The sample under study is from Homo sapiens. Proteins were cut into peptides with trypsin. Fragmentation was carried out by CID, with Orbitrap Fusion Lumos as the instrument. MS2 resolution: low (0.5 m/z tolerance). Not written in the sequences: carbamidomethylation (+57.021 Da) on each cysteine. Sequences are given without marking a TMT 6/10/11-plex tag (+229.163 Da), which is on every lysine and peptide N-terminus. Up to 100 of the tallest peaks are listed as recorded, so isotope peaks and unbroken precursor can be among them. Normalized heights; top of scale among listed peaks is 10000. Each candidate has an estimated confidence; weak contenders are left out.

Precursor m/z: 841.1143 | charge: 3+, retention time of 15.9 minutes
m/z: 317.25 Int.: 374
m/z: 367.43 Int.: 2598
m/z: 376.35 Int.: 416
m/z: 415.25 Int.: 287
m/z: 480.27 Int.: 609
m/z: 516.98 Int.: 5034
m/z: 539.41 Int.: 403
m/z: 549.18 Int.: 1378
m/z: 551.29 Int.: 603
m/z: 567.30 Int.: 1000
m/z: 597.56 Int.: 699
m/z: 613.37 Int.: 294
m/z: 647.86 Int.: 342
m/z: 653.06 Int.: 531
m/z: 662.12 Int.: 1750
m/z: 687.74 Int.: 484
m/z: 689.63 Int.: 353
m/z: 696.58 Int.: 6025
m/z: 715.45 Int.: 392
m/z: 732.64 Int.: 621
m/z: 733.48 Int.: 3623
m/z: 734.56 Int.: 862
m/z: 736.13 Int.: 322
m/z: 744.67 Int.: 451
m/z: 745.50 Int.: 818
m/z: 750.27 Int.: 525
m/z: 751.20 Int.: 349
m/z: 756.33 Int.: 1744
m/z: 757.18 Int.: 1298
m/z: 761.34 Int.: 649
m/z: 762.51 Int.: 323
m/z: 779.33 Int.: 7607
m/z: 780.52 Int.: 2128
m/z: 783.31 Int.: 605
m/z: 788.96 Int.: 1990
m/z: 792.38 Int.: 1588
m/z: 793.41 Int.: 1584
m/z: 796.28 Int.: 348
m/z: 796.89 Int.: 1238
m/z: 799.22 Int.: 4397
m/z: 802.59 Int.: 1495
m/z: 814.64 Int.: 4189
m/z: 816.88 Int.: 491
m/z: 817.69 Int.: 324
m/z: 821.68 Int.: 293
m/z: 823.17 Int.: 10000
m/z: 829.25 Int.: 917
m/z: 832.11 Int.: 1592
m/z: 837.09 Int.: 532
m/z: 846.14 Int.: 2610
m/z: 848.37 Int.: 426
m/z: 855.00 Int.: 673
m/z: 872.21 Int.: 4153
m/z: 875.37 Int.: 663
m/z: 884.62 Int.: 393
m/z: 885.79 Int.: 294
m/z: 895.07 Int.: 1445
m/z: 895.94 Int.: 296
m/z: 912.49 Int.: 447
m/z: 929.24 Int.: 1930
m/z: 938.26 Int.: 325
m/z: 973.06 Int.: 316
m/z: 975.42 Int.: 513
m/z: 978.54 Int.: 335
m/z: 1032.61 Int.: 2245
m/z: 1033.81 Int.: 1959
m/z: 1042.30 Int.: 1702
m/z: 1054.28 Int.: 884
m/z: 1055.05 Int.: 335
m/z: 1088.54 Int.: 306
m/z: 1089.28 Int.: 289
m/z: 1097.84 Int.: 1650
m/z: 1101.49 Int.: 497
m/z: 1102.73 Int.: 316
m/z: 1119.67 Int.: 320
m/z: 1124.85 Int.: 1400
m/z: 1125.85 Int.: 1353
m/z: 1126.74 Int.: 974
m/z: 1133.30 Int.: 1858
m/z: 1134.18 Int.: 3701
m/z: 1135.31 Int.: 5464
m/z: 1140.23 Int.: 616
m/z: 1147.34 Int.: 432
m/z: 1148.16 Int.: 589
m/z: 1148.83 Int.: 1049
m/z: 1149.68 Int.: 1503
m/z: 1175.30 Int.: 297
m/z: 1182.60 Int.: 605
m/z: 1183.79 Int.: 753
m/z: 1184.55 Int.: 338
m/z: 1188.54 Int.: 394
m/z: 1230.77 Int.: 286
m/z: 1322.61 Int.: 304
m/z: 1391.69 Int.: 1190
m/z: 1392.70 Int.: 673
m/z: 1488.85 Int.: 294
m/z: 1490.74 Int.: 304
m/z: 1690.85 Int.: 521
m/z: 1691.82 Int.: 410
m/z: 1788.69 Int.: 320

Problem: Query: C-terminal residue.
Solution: The residue is lysine (K).

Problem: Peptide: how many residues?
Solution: 14 amino acid residues.

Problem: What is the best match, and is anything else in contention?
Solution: SYSPDGKES[Phospho]PSDKK
Confidence: 0.99

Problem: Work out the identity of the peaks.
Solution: {"376.35": "y1", "733.48": "y2", "367.43": "y2++", "1032.61": "y5", "516.98": "y5++", "872.21": "y9++", "317.25": "b1", "480.27": "b2", "567.30": "b3", "779.33": "b5", "597.56": "b7++", "1322.61": "b8", "662.12": "b8++", "745.50": "b9++", "1788.69": "b12", "895.07": "b12++", "715.45": "y2-H2O", "1101.49": "y6-H3PO4", "1182.60": "y6-NH3", "551.29": "y6-H3PO4++", "1230.77": "y7-H3PO4", "823.17": "y9-H3PO4++", "1054.28": "y13-H3PO4++", "761.34": "b5-H2O", "1391.69": "b9-H3PO4", "696.58": "b9-H3PO4++", "1488.85": "b10-H3PO4", "1690.85": "b12-H3PO4", "846.14": "b12-H3PO4++", "539.41": "a3", "549.18": "b3-H2O or y9-H3PO4+++", "929.24": "y11-H3PO4++ or y10++", "734.56": "y2 iso1", "762.51": "b5-H2O iso1", "780.52": "b5 iso1", "1392.70": "b9-H3PO4 iso1", "1691.82": "b12-H3PO4 iso1"}

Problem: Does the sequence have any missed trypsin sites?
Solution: Cleavage was missed after K7 and K13, for a total of 2.

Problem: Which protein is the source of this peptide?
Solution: Matrin-3 (MATR3, P43243), residues 596 to 609.

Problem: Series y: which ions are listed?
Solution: y1, y2, y5 and y9.